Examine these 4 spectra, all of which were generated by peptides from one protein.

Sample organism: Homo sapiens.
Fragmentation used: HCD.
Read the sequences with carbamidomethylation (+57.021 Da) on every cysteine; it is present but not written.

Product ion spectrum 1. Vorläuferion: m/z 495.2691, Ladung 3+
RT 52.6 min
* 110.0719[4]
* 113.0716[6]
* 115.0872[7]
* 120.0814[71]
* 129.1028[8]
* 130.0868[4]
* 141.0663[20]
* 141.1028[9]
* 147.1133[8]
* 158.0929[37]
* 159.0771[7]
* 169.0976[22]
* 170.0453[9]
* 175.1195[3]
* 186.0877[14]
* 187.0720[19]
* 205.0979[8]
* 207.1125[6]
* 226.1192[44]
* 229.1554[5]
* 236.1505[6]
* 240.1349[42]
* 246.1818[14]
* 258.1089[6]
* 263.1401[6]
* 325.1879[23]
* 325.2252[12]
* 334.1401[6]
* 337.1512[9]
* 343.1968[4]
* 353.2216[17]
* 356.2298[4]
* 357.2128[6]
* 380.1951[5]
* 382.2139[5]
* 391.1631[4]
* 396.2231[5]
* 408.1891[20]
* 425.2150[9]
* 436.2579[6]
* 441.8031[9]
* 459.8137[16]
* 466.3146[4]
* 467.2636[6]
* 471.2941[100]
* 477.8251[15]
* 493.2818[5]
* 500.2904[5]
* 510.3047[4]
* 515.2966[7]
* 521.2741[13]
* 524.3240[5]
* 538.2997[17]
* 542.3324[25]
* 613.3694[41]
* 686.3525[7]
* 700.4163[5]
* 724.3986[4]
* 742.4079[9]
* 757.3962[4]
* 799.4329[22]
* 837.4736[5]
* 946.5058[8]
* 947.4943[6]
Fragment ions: {"120.0814": "imm. F", "129.1028": "y1-H2O", "130.0868": "y1-NH3", "141.1028": "int AP-CO", "147.1133": "y1", "158.0929": "a2", "159.0771": "int GE-CO", "169.0976": "int AP", "186.0877": "b2", "187.0720": "int GE", "205.0979": "int FG", "226.1192": "int PQ", "229.1554": "y2-NH3", "236.1505": "y4 2+", "240.1349": "int APA", "246.1818": "y2", "258.1089": "int GEA", "325.1879": "int PQV", "334.1401": "int FGE", "337.1512": "b4-NH3", "353.2216": "int PAAL", "356.2298": "y3-H2O", "357.2128": "y3-NH3", "396.2231": "int APQV", "408.1891": "b5-NH3", "425.2150": "b5", "471.2941": "y4", "500.2904": "int PAALF", "510.3047": "a6", "521.2741": "b6-NH3", "538.2997": "b6", "542.3324": "y5", "613.3694": "y6", "724.3986": "y7-H2O", "742.4079": "y7", "799.4329": "y8", "946.5058": "y9"}
ID: NAPAALFGEAAPQVK
Confidence: 0.99

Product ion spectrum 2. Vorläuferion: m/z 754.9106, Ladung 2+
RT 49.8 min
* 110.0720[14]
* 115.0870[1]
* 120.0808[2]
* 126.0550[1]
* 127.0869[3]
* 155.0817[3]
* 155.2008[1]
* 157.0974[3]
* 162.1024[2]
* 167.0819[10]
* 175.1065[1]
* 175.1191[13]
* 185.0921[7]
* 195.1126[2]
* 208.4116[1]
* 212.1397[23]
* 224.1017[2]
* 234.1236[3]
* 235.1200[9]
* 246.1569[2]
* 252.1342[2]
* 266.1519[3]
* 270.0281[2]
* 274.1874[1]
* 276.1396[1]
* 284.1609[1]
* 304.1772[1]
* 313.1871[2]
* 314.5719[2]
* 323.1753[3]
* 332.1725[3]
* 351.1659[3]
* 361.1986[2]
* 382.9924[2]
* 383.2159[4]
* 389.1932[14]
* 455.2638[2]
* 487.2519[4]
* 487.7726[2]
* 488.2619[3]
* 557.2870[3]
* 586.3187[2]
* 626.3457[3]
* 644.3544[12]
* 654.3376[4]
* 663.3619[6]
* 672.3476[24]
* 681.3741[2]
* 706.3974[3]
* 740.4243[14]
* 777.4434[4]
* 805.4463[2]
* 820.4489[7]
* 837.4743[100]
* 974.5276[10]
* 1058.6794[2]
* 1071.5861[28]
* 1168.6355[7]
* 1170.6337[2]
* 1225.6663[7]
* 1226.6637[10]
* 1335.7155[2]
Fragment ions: {"110.0720": "imm. H", "120.0808": "imm. F", "127.0869": "int GP-CO", "155.0817": "int GP", "157.0974": "a2", "167.0819": "b2-H2O", "175.1191": "y1", "185.0921": "b2", "195.1126": "int PP", "235.1200": "int PH", "246.1569": "y2", "252.1342": "int GPP", "266.1519": "b3-H2O", "284.1609": "b3", "323.1753": "b4-H2O", "332.1725": "int PPH", "383.2159": "y3", "389.1932": "int GPPH", "455.2638": "int PPFL", "487.7726": "y8 2+", "626.3457": "y5-NH3", "644.3544": "a7", "654.3376": "b7-H2O", "663.3619": "int PPFLHA", "672.3476": "b7", "740.4243": "y6", "820.4489": "y7-NH3", "837.4743": "y7", "974.5276": "y8", "1071.5861": "y9", "1168.6355": "y10", "1225.6663": "y11", "1226.6637": "y11 iso1"}
ID: PSVGPPHPPFLHAR
Confidence: 0.99

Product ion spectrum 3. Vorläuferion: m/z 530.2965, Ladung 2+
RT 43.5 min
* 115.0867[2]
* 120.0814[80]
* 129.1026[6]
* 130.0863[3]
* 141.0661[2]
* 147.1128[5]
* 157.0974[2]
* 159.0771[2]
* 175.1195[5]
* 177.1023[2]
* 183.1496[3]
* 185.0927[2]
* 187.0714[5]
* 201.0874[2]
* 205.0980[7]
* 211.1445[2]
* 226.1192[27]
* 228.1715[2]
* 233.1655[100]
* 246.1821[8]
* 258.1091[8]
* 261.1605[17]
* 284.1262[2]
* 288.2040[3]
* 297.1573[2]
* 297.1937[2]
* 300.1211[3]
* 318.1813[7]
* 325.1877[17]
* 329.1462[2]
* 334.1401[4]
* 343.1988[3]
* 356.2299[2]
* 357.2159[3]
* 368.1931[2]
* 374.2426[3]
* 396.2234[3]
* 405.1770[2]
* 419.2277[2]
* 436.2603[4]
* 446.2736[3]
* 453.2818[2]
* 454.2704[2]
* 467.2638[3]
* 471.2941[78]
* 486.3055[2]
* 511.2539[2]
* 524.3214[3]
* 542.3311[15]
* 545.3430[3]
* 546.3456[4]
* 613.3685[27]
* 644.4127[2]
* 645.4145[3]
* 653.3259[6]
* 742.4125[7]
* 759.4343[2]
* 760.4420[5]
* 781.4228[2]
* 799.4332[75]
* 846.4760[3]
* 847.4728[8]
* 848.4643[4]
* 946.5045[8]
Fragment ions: {"120.0814": "imm. F", "129.1026": "y1-H2O", "130.0863": "y1-NH3", "147.1128": "y1", "159.0771": "int GE-CO", "177.1023": "int FG-CO", "187.0714": "int GE", "201.0874": "int EA", "205.0980": "int FG", "226.1192": "int PQ", "228.1715": "y2-H2O", "233.1655": "a2", "246.1821": "y2", "258.1091": "int GEA", "261.1605": "b2", "297.1573": "int APQ", "318.1813": "b3", "325.1877": "int PQV", "329.1462": "int GEAA", "334.1401": "int FGE", "356.2299": "y3-H2O", "357.2159": "y3-NH3", "368.1931": "int AAPQ", "374.2426": "y3", "396.2234": "int APQV", "405.1770": "int FGEA", "453.2818": "y4-H2O", "454.2704": "y4-NH3", "471.2941": "y4", "542.3311": "y5", "613.3685": "y6", "742.4125": "y7", "781.4228": "y8-H2O", "799.4332": "y8", "946.5045": "y9"}
ID: LFGEAAPQVK
Confidence: 0.99

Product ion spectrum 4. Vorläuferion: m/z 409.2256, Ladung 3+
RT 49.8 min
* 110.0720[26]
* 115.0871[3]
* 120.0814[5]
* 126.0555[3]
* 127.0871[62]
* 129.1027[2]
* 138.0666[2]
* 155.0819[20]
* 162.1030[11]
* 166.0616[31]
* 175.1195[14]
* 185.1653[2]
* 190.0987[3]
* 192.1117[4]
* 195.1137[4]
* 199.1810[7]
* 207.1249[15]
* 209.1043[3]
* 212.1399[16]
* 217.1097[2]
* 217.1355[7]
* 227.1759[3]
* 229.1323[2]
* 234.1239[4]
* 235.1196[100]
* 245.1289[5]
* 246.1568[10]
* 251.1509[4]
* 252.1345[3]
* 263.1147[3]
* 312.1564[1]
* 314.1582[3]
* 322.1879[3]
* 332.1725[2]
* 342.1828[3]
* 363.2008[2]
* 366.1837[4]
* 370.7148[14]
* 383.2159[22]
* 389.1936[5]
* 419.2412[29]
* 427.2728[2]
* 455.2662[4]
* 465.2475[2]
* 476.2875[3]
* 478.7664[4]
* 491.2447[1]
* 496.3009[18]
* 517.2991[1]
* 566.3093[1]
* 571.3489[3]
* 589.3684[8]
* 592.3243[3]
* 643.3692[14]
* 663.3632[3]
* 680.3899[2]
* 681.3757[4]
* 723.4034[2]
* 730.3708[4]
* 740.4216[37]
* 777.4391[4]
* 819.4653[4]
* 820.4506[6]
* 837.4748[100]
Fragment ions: {"110.0720": "imm. H", "120.0814": "imm. F", "127.0871": "a2", "155.0819": "b2", "175.1195": "y1", "192.1117": "y3 2+", "195.1137": "int PP", "207.1249": "int PH-CO", "209.1043": "int HA", "217.1355": "int PF-CO", "229.1323": "y2-NH3", "234.1239": "b3-H2O", "235.1196": "int PH", "245.1289": "int PF", "246.1568": "y2", "251.1509": "int LH", "252.1345": "b3", "322.1879": "y5 2+", "332.1725": "int PPH", "342.1828": "int PPF", "370.7148": "y6 2+", "383.2159": "y3", "389.1936": "b4", "419.2412": "y7 2+", "455.2662": "int PPFL", "496.3009": "y4", "566.3093": "int PFLHA", "592.3243": "int PPFLH", "643.3692": "y5", "663.3632": "int PPFLHA", "730.3708": "b7", "740.4216": "y6", "820.4506": "y7-NH3", "837.4748": "y7"}
ID: GPPHPPFLHAR
Confidence: 0.99

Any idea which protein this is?
Coiled-coil domain-containing protein 120 (CCDC120, Q96HB5).

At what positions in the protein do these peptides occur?
NAPAALFGEAAPQVK (14-28), LFGEAAPQVK (19-28), PSVGPPHPPFLHAR (580-593), GPPHPPFLHAR (583-593).

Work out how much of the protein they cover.
That is 29 of 630 residues, so 5%.